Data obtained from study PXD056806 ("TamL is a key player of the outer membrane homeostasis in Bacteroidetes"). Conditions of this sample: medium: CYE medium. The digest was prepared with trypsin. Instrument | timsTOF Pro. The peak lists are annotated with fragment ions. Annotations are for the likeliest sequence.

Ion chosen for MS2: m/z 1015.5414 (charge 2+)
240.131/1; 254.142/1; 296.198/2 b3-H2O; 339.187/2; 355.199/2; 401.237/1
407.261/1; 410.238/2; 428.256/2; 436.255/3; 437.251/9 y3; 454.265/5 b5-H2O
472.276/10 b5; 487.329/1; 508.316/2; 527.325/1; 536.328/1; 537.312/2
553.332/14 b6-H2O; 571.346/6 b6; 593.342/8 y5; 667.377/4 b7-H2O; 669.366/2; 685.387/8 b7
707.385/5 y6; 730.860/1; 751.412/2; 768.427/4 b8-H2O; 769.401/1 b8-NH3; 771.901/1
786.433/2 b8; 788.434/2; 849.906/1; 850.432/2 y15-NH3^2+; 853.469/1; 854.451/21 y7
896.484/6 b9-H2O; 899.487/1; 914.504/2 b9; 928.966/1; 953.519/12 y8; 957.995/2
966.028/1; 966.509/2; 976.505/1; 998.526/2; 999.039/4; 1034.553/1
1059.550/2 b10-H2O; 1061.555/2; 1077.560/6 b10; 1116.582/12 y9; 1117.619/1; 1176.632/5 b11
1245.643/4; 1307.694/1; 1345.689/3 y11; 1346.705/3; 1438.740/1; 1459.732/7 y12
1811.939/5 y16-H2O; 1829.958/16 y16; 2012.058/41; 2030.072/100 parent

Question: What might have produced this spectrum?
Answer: VTLGTVNTQYVFNGVVYR
Estimated confidence: very strong, 99%

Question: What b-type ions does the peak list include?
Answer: b5, b6, b7, b8, b9, b10 and b11.

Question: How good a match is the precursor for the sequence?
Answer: The calculated m/z equals 1015.5389; accordingly, the error equals +2.4 ppm.